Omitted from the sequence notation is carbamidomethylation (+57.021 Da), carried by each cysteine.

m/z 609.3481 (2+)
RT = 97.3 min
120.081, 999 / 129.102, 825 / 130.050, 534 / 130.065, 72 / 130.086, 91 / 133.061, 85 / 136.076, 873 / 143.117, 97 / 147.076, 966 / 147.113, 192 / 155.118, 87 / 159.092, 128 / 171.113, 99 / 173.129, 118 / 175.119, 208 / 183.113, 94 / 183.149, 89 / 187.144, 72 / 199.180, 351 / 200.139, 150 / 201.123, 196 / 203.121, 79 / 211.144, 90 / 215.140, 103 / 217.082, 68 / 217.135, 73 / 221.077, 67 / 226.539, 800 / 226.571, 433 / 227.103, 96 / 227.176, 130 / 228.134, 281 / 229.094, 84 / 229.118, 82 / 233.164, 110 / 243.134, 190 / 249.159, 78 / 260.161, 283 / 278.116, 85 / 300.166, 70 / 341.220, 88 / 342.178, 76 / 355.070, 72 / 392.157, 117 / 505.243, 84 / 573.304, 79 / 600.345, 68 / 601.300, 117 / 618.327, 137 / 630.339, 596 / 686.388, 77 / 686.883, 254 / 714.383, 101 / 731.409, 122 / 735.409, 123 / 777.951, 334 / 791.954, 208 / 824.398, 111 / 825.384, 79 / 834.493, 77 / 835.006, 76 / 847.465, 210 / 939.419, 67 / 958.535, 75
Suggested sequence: LLYNNILNLQ
Assignment confidence: very strong
Molecular formula: C56H92N14O16
Precursor error: +0.1 ppm
From protein: Alpha-1,4 glucan phosphorylase (Ferpe_1806, H9UEB6)
Protein positions: 85-94
Specificity: one end was not made by the enzyme
Ion assignments:
  147.076 y1
  260.161 y2
  227.176 b2
  618.327 b5
  731.409 b6
  958.535 b8
  130.050 y1-NH3
  243.134 y2-NH3
  601.300 b5-NH3
  714.383 b6-NH3
  199.180 a2
  600.345 precursor-H2O(2+)
  341.220 int(NIL)
  342.178 int(NNI)
  392.157 int(YNN)
  505.243 int(LYNN)
  136.076 immonium Y

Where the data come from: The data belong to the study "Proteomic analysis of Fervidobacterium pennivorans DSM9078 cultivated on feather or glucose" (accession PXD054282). Biological source: Fervidobacterium pennivorans DSM 9078. Conditions of this sample: strain: DSM 9078; genome: CP003260. Protease: trypsin. The instrument in this experiment was Orbitrap Exploris 480.